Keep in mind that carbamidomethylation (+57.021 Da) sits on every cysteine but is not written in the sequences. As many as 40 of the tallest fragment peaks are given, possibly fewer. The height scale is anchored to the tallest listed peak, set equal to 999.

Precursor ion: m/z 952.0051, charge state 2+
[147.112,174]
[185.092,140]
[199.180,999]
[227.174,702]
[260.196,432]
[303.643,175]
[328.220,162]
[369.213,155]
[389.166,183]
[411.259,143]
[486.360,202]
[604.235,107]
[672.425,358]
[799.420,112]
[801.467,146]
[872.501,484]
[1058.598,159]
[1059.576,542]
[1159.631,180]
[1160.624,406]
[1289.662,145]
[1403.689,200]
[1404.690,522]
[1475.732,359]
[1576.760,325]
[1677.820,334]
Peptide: ILTTADETWAEGELILK
Conf.: 0.99
Modifications: none; Elemental formula: C86H139N19O29; Share of listed intensity explained: 58%; Backbone bonds with an ion: 11 of 16; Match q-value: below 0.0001; Source protein: Alanine dehydrogenase (RAM_40805, A0A9R0P5D0); Position in protein: 57-73; Precursor neutral mass: 1901.996 Da
Explained peaks:
[147.112,174] [y1]
[185.092,140] [none]
[199.180,999] [a2]
[227.174,702] [b2]
[260.196,432] [y2]
[303.643,175] [none]
[328.220,162] [b3]
[369.213,155] [none]
[389.166,183] [TTAD internal]
[411.259,143] [b4-H2O]
[486.360,202] [y4]
[604.235,107] [none]
[672.425,358] [y6]
[799.420,112] [none]
[801.467,146] [y7]
[872.501,484] [y8]
[1058.598,159] [y9]
[1059.576,542] [none]
[1159.631,180] [y10]
[1160.624,406] [none]
[1289.662,145] [none]
[1403.689,200] [y12]
[1404.690,522] [none]
[1475.732,359] [none]
[1576.760,325] [none]
[1677.820,334] [none]

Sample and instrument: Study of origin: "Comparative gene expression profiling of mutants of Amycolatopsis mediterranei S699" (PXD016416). The sample under study is from Amycolatopsis mediterranei S699. Sample details: material: cells. Protein digestion was performed with trypsin. Run on Q Exactive.